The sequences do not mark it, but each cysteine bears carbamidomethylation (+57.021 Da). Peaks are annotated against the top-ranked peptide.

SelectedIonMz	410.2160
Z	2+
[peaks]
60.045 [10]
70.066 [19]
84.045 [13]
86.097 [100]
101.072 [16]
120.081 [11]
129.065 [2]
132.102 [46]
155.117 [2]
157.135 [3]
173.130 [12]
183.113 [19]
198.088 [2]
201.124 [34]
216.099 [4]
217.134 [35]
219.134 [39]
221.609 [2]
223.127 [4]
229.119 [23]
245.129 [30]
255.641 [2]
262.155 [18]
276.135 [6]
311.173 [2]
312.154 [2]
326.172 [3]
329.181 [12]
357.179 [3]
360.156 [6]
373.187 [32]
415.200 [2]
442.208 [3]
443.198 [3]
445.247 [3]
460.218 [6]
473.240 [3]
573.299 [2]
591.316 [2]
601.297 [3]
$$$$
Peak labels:
ion	m/z
immonium S	60.045
immonium P	70.066
immonium Q-NH3	84.045
immonium L/I	86.097
immonium Q	101.072
immonium F	120.081
y1	132.102
internal QS-H2O	198.088
a2	201.124
internal QS	216.099
internal PF-CO	217.134
y2	219.134
b2	229.119
internal PF	245.129
internal FQ	276.135
b3	326.172
y3-H2O	329.181
internal DPF	360.156
internal PFQ	373.187
a4	445.247
internal PFQS	460.218
b4	473.240
y5-H2O	573.299
y5	591.316
b5	601.297
Call: LDPFQSL
Match confidence: probable, 95%
Competing matches: -
Molecular formula: C38H58N8O12
Theoretical neutral mass: 818.4174 Da
Intensity explained: 85%
Backbone bonds with an ion: 5 of 6
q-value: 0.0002
Neutral mass: 818.417 Da
Termini: one end was not made by the enzyme
Order taken from the database: L1-D2

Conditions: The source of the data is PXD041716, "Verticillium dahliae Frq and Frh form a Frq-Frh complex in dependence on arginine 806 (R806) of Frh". The sample was obtained from Verticillium dahliae JR2. The digestion used trypsin. MS instrument: Q Exactive HF. The peak lists were processed by MaxQuant, which moves fragments of known charge to their 1+ m/z.